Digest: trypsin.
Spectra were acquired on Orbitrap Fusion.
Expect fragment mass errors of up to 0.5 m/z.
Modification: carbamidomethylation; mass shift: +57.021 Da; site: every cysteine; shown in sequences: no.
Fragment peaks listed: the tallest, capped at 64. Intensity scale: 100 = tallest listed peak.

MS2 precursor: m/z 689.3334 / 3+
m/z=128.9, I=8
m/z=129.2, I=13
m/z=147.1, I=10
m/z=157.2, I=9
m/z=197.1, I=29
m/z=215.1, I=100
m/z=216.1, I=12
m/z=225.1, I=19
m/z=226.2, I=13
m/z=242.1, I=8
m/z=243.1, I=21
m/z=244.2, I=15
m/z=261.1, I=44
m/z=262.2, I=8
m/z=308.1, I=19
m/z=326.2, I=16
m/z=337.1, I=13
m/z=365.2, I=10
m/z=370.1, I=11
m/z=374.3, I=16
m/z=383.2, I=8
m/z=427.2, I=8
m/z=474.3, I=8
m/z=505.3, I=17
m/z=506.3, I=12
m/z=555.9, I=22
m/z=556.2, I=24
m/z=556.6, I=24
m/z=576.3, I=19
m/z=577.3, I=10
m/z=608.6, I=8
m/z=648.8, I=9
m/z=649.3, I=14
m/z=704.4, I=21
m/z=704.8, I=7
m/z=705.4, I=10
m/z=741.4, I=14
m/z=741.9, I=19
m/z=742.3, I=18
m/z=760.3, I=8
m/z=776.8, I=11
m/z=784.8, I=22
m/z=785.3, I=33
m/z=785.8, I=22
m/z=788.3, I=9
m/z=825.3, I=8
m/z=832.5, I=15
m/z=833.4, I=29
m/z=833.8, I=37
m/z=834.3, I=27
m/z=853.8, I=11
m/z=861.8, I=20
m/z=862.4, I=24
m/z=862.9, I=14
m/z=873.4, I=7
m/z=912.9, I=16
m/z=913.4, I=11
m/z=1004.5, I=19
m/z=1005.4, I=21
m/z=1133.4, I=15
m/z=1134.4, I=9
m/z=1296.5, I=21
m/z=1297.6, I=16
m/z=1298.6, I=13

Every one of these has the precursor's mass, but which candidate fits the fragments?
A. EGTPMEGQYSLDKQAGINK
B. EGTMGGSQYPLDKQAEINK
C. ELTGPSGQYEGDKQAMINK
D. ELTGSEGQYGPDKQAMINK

ELTGPSGQYEGDKQAMINK, choice C. Matched b and y fragment ions: 5 for A, 3 for B, 18 for C and 12 for D.

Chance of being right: 0.99
Explained peaks: 147.1 (y1), 261.1 (y2), 374.3 (y3), 505.3 (y4), 576.3 (y5), 704.4 (y6), 832.5 (y7), 474.3 (y8²⁺), 1004.5 (y9), 1133.4 (y10), 1296.5 (y11), 649.3 (y11²⁺), 741.4 (y13²⁺), 785.3 (y14²⁺), 833.8 (y15²⁺), 556.2 (y15³⁺), 861.8 (y16²⁺), 912.9 (y17²⁺), 243.1 (b2), 704.8 (y12-NH3²⁺), 225.1 (b2-H2O), 326.2 (b3-H2O), 383.2 (b4-H2O), 215.1 (a2), 742.3 (a8), 1134.4 (y10 M+1), 1297.6 (y11 M+1)